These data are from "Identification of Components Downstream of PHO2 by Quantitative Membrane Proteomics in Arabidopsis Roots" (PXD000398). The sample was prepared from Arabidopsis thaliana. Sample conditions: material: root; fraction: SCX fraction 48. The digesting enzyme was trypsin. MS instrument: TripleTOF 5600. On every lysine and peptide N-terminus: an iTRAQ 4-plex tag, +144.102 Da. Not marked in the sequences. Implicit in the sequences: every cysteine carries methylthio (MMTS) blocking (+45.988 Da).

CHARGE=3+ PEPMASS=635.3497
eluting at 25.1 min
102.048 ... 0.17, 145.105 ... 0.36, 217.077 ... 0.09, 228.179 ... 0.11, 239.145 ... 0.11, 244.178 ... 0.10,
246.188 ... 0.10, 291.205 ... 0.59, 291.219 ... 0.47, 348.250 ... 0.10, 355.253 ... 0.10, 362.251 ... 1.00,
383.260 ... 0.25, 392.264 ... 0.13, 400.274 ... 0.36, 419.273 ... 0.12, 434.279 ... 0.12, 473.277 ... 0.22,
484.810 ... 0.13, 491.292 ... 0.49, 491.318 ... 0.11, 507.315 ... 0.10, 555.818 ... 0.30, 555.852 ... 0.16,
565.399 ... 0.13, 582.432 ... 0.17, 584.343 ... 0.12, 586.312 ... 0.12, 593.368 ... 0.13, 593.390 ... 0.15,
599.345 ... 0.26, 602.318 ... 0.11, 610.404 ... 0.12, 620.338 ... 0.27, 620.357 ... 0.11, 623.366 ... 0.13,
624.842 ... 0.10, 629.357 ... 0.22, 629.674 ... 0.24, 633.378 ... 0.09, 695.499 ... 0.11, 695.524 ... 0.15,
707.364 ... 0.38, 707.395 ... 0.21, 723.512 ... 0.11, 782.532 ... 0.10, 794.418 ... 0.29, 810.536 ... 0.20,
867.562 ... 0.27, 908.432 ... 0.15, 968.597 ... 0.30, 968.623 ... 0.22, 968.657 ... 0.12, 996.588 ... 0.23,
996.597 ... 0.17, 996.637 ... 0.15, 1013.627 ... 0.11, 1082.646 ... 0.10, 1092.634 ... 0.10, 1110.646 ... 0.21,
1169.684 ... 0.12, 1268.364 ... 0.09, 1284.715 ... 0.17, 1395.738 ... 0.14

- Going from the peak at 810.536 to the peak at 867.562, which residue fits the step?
  The observed gap, 57.026, agrees with the residue mass of glycine (G), 57.021.

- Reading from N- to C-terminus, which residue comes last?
  Lysine, i.e. K.

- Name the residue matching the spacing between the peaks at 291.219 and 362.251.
  Taking the difference yields 71.032, in agreement with alanine (A), residue mass 71.037.

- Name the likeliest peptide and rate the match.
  {"VRPLLSGENSSEEAK": 0.99}

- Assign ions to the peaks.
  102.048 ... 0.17 ?, 145.105 ... 0.36 ?, 217.077 ... 0.09 ?, 228.179 ... 0.11 ?, 239.145 ... 0.11 ?, 244.178 ... 0.10 b1,
246.188 ... 0.10 ?, 291.205 ... 0.59 ?, 291.219 ... 0.47 y1, 348.250 ... 0.10 ?, 355.253 ... 0.10 ?, 362.251 ... 1.00 y2,
383.260 ... 0.25 b2-NH3, 392.264 ... 0.13 ?, 400.274 ... 0.36 b2, 419.273 ... 0.12 ?, 434.279 ... 0.12 b7(2+), 473.277 ... 0.22 y3-H2O,
484.810 ... 0.13 ?, 491.292 ... 0.49 y3, 491.318 ... 0.11 ?, 507.315 ... 0.10 ?, 555.818 ... 0.30 b9(2+), 555.852 ... 0.16 ?,
565.399 ... 0.13 ?, 582.432 ... 0.17 ?, 584.343 ... 0.12 ?, 586.312 ... 0.12 ?, 593.368 ... 0.13 ?, 593.390 ... 0.15 b4-NH3,
599.345 ... 0.26 b10(2+), 602.318 ... 0.11 y4-H2O, 610.404 ... 0.12 b4, 620.338 ... 0.27 y4, 620.357 ... 0.11 ?, 623.366 ... 0.13 ?,
624.842 ... 0.10 ?, 629.357 ... 0.22 precursor-H2O(3+), 629.674 ... 0.24 precursor-NH3(3+), 633.378 ... 0.09 ?, 695.499 ... 0.11 ?, 695.524 ... 0.15 ?,
707.364 ... 0.38 y5, 707.395 ... 0.21 ?, 723.512 ... 0.11 b5, 782.532 ... 0.10 a6, 794.418 ... 0.29 ?, 810.536 ... 0.20 b6,
867.562 ... 0.27 b7, 908.432 ... 0.15 y7, 968.597 ... 0.30 a8, 968.623 ... 0.22 ?, 968.657 ... 0.12 ?, 996.588 ... 0.23 ?,
996.597 ... 0.17 b8, 996.637 ... 0.15 ?, 1013.627 ... 0.11 ?, 1082.646 ... 0.10 a9, 1092.634 ... 0.10 b9-H2O, 1110.646 ... 0.21 b9,
1169.684 ... 0.12 ?, 1268.364 ... 0.09 ?, 1284.715 ... 0.17 b11, 1395.738 ... 0.14 b12-H2O

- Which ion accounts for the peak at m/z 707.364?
  The ion y5 accounts for m/z 707.364: the last 5 residues (SEEAK), charge 1+.

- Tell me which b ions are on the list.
  b1, b2, b4, b5, b6, b7, b8, b9, b10 and b11.

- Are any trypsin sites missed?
  Zero missed sites.